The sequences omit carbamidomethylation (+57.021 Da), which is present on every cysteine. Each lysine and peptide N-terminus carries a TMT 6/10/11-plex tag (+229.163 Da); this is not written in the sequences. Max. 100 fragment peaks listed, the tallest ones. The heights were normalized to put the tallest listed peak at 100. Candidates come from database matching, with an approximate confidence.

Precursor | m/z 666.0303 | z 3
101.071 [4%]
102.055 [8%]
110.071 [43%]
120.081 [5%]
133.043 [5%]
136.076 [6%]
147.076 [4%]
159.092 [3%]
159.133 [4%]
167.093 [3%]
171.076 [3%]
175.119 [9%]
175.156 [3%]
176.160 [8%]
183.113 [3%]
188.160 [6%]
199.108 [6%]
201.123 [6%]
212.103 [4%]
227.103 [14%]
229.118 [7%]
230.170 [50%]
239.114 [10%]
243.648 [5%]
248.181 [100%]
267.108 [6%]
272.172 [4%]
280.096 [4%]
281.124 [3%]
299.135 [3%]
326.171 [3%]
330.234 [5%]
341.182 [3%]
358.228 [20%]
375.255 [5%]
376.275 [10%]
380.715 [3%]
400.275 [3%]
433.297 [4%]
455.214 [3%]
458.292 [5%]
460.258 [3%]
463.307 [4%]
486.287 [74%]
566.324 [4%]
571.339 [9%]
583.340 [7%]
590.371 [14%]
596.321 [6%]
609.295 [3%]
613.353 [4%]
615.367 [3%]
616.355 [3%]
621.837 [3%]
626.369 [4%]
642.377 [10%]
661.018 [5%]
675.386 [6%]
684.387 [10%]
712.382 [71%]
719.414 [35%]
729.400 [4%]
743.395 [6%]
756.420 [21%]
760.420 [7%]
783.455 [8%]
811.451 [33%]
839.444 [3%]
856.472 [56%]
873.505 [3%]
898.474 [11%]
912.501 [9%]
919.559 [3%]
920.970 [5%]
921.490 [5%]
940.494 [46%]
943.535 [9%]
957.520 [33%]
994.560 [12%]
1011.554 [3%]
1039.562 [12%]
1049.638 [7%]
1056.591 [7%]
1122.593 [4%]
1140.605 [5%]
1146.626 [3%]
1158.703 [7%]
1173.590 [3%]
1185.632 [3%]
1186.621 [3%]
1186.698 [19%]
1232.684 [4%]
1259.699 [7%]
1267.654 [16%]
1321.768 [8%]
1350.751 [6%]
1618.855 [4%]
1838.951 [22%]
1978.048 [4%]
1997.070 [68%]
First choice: GLSQNQQIPQNSVTPR
Confidence in the match: 0.90
Other contenders: nothing close
Molecular formula: C81[13C]4H143N26[15N]O28
Calculated monoisotopic mass: 1995.0700 Da
Precursor mass error: -0.5 ppm
Matched intensity: 14%
Cleavages seen: 7 of 15
Protein: Protein ELYS (AHCTF1, Q8WYP5)
Position in protein: 1795-1810
Protein's organism: Homo sapiens
Ions assigned: 101.07: immonium Q; 175.12: y1; 230.17: intact tag; 272.17: y2; 400.28: b2; 615.37: b4; 712.38: b5-NH3; 729.40: b5; 898.47: y8; 1011.55: y9; 1122.59: y10-NH3

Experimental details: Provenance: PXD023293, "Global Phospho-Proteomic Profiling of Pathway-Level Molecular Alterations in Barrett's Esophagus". Organism of origin: Homo sapiens. Recorded for this sample: material: esophageal biopsy; multiplexed: Barrett's esophagus, paired adjacent normal and non-Barrett's control biopsies. Protein digestion was performed with trypsin. MS used: Q Exactive HF-X. Charge deconvolution was applied to those fragments whose charge was readable.